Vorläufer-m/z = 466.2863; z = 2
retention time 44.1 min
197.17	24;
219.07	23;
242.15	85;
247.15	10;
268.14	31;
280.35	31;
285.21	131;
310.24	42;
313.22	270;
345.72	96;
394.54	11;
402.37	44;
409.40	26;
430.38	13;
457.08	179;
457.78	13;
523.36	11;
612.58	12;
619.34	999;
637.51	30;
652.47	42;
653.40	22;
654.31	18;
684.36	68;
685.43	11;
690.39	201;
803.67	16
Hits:
- AGLAPLEVR[Label:13C(6)] - very strong, 99%
Theoretical neutral mass: 930.5594 Da
Precursor error: -1.4 ppm
Bond coverage: 5 of 8
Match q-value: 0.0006
Order taken from the database: A1-G2, P5-L6, V8-R9
Assignments: 242.15 [b3], 280.35 [y2], 285.21 [a4], 310.24 [y5^2], 313.22 [b4], 345.72 [y6^2], 402.37 [y7^2], 409.40 [y3], 457.08 [precursor-18^2], 523.36 [b6], 619.34 [y5], 652.47 [b7], 653.40 [b7+i], 690.39 [y6]

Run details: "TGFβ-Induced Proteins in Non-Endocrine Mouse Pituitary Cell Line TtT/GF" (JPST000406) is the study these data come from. The analysed material came from Mus musculus. Digestion of the proteins employed trypsin. MS used: LTQ Orbitrap. Fragment masses are of low resolution, good to about 0.5 m/z.